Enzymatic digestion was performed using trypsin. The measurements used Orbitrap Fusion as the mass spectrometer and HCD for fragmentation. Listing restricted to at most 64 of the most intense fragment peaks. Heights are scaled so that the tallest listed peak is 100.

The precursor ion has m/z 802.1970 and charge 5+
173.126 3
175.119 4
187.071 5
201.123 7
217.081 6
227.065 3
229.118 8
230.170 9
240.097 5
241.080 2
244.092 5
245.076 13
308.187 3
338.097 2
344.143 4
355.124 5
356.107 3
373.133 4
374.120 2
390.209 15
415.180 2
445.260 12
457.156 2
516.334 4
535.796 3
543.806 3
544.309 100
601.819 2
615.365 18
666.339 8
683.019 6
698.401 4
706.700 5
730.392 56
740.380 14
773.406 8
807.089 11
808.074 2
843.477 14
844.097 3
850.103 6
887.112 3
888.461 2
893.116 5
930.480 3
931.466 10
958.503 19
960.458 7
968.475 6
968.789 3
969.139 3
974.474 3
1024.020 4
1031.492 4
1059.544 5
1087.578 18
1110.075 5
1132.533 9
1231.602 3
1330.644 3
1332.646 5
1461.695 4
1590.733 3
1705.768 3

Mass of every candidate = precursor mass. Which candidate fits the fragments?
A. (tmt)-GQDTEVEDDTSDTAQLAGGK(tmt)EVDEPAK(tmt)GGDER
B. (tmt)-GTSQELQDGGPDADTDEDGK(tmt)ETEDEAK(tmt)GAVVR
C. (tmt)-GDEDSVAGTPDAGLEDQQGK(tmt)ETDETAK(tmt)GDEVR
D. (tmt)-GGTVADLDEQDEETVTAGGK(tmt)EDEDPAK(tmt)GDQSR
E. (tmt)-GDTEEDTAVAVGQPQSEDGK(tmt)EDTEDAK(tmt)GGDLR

Option: D; peptide: (tmt)-GGTVADLDEQDEETVTAGGK(tmt)EDEDPAK(tmt)GDQSR. b and y ion matches: 2 for A, 1 for B, 3 for C, 22 for D and 2 for E.

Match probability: 99%
Identified fragments:
mz,ion
544.309,y8(2+)
730.392,b6
958.503,b8
615.365,b5
390.209,y3
740.380,y17(3+)
843.477,b7
245.076,DE internal
445.260,b3
807.089,y19(3+)
931.466,y22(3+)
230.170,whole tag
666.339,y10(2+)
773.406,y18(3+)
229.118,DL internal
201.123,TV internal
850.103,y20(3+)
683.019,y15(3+)
217.081,DE-CO internal
1110.075,y17(2+)
706.700,y16(3+)
355.124,DEQ-H2O internal
1059.544,y16(2+)
244.092,QD internal
893.116,y21(3+)
187.071,AD internal
175.119,y1
698.401,PAK(tmt)GD internal
344.143,DLD internal
1024.020,y15(2+)
373.133,DEQ internal
227.065,DE-H2O internal
356.107,DEE-H2O internal
1330.644,b11
535.796,y8-NH3(2+)
173.126,TV-CO internal
457.156,DEDP internal
374.120,DEE internal
601.819,y9(2+)
415.180,ADLD internal